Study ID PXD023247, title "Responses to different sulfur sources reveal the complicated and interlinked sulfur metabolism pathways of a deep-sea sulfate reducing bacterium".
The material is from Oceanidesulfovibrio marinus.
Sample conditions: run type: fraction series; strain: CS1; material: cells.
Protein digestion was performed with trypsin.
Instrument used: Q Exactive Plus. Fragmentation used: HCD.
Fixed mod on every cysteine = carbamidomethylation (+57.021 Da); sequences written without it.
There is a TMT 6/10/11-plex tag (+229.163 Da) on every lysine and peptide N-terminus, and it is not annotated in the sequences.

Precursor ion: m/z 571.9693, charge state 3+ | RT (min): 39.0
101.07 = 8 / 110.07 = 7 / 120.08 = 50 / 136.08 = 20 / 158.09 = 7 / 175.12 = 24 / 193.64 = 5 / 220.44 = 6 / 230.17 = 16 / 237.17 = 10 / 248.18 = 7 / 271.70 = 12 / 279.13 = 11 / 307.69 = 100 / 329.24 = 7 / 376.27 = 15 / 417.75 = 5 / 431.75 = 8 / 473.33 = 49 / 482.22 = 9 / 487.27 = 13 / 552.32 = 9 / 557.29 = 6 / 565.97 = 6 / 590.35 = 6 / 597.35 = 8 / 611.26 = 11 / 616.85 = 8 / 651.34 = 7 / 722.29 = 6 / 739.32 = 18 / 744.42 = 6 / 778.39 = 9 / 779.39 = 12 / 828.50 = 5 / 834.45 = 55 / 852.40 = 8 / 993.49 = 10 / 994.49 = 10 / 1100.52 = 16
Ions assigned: y1 = 175.12 | y3 = 482.22 | y4 = 611.26 | y5 = 739.32 | y6 = 852.40 | y8 = 1100.52 | b1++ = 193.64 | b3++ = 307.69 | b5++ = 431.75 | b7++ = 552.32 | b8++ = 616.85 | y1-NH3 = 158.09 | y5-NH3 = 722.29 | b3-NH3 = 597.35 | b4-NH3 = 744.42 | precursor-H2O+++ = 565.97 | immonium Q = 101.07 | immonium F = 120.08 | tag ion = 230.17
Possible sequences:
#1 RLDFTLQECFR	0.99
PTMs: only the fixed ones | Molecular formula: C73[13C]4H121N20[15N]O21S | Order not shown by the fragments: L2-D3, F4-T5, C9-F10